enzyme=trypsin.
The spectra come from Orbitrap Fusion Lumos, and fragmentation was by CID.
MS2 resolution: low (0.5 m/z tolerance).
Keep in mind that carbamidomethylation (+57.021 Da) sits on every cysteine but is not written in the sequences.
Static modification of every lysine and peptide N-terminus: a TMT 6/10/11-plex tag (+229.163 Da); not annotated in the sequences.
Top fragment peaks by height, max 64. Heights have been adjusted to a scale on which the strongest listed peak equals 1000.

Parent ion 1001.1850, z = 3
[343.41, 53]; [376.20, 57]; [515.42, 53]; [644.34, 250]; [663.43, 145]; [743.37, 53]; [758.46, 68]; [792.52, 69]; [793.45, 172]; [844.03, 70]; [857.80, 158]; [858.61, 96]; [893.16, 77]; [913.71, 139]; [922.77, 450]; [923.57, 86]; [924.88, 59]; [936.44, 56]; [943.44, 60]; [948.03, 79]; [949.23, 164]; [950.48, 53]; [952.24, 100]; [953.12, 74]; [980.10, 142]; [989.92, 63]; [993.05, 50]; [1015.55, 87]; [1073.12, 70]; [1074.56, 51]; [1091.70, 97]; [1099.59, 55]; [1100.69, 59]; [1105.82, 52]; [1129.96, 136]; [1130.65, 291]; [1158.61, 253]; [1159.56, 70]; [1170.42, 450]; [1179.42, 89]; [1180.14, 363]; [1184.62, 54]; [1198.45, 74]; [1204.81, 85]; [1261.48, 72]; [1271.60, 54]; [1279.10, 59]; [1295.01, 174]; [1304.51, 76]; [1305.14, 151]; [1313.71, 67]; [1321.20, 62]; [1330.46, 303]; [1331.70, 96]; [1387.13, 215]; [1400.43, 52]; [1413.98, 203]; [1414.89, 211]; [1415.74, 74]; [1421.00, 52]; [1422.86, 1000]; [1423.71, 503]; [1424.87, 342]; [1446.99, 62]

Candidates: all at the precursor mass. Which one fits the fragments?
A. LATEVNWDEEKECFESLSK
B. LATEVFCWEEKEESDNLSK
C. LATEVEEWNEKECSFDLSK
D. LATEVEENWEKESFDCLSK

LATEVNWDEEKECFESLSK, choice A. A count of matched b and y ions gives 22 for A, 10 for B, 10 for C and 10 for D.

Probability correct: 99%
Annotated peaks: y11++ at 922.77, b15++ at 1170.42, y18++ at 1330.46, b8+ at 1158.61, b4+ or b9++ at 644.34, y17++ at 1295.01, y9++ at 793.45, y4+ at 663.43, y12++ at 980.10, y11-H2O++ at 913.71, y14++ at 1129.96, b12++ at 952.24, y15++ at 1179.42, a7+ at 1015.55, b16-H2O++ at 1204.81, y13++ at 1073.12, b8+ isotope at 1159.56, y5+ at 792.52, b18++ at 1313.71, y18-H2O++ at 1321.20, y1+ at 376.20, y7+ at 1099.59, b1+ at 343.41, b5+ at 743.37, b3+ at 515.42, b14++ at 1105.82